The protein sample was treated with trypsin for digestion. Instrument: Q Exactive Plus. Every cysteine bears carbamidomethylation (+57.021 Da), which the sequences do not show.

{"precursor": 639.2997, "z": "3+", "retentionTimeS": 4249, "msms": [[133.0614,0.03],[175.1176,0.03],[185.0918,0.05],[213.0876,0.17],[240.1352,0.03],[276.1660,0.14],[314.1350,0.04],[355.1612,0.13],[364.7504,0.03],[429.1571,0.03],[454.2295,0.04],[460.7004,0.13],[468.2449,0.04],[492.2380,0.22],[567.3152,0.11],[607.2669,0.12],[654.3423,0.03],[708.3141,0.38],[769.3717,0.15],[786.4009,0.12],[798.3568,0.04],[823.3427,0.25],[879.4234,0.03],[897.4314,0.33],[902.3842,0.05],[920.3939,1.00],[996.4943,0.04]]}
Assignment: VPAADLSDQVPDTDSETR
Est. probability: 99%
Alternatives: none close
Modified residues: none; Precursor mass error: -1.8 ppm; Backbone bonds with an ion: 12 of 17; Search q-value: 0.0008; Measured neutral mass: 1914.877 Da; Peptide ends: one end was not made by the enzyme; Residues whose order the peaks leave open: V1-D5, S15-E16
Ions assigned: 175.1176 -> y1, 185.0918 -> int PD-CO, 213.0876 -> int PD, 240.1352 -> int PAA, 276.1660 -> y2, 314.1350 -> int PDT, 355.1612 -> int PAAD, 454.2295 -> b5, 460.7004 -> y8^2+, 468.2449 -> int PAADL, 492.2380 -> y4, 567.3152 -> b6, 607.2669 -> y5, 654.3423 -> b7, 708.3141 -> y6, 769.3717 -> b8, 823.3427 -> y7, 879.4234 -> b9-H2O, 897.4314 -> b9, 902.3842 -> y8-H2O, 920.3939 -> y8, 996.4943 -> b10